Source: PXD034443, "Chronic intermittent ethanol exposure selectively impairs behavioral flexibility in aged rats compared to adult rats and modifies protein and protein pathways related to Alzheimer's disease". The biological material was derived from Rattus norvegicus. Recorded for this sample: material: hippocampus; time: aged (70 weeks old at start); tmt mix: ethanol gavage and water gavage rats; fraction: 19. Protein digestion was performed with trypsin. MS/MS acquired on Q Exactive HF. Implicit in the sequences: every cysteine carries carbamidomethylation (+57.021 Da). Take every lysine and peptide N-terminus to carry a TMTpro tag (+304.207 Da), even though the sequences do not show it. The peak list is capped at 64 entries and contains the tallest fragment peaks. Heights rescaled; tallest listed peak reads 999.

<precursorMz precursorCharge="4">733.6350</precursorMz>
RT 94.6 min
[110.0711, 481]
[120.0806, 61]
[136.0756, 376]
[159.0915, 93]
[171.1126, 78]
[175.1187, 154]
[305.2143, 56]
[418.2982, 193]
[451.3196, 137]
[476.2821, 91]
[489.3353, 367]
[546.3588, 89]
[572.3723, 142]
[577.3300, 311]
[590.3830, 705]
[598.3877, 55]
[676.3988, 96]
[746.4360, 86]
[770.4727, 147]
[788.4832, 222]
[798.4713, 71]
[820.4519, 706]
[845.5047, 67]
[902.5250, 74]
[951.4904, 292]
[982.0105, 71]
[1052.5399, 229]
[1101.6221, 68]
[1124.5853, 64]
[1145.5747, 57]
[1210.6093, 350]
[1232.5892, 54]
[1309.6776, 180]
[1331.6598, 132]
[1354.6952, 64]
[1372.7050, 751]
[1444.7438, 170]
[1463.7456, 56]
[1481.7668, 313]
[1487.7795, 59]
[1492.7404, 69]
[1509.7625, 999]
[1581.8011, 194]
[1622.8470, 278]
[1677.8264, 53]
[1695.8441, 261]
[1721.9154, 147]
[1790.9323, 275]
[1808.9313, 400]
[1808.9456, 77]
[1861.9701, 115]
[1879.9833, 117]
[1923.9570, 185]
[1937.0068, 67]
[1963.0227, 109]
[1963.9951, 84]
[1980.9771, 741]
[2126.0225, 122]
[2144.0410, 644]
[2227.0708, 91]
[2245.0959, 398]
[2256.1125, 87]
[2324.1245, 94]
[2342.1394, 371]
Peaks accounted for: no assignments
Peptide call: none found
Measured neutral mass: 2930.511 Da